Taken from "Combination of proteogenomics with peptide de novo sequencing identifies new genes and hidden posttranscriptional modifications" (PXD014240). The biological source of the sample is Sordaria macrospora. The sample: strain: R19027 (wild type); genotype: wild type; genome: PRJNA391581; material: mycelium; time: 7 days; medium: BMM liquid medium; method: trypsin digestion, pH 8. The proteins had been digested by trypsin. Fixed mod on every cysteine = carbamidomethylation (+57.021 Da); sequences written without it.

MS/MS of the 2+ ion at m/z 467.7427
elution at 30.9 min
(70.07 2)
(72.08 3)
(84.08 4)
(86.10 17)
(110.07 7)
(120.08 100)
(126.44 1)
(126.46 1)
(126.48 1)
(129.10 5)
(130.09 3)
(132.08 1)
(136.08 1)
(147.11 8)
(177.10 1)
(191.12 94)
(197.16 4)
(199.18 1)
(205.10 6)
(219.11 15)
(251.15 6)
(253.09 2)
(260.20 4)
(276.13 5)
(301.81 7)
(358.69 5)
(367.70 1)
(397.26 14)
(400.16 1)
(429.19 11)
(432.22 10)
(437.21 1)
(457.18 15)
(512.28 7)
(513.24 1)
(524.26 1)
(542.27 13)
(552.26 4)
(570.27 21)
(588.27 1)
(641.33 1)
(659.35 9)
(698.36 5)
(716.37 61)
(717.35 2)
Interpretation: AFGFDHLK
How sure: firm
Modifications: none | Precursor mass error: -0.0 ppm | Backbone bonds with an ion: 7 of 7 | Measured neutral mass: 933.471 Da | Order not fixed by the main ion series: none
Marked peaks: 84.08 is imm K-NH3; 86.10 is imm L/I; 110.07 is imm H; 120.08 is imm F; 129.10 is y1-H2O; 130.09 is y1-NH3; 147.11 is y1; 177.10 is internal FG-CO; 191.12 is a2; 205.10 is internal FG; 219.11 is b2; 251.15 is internal HL; 253.09 is internal DH; 260.20 is y2; 276.13 is b3; 358.69 is y6 2+; 397.26 is y3; 400.16 is internal FDH; 432.22 is y7 2+; 457.18 is internal GFDH; 512.28 is y4; 659.35 is y5; 698.36 is y6-H2O; 716.37 is y6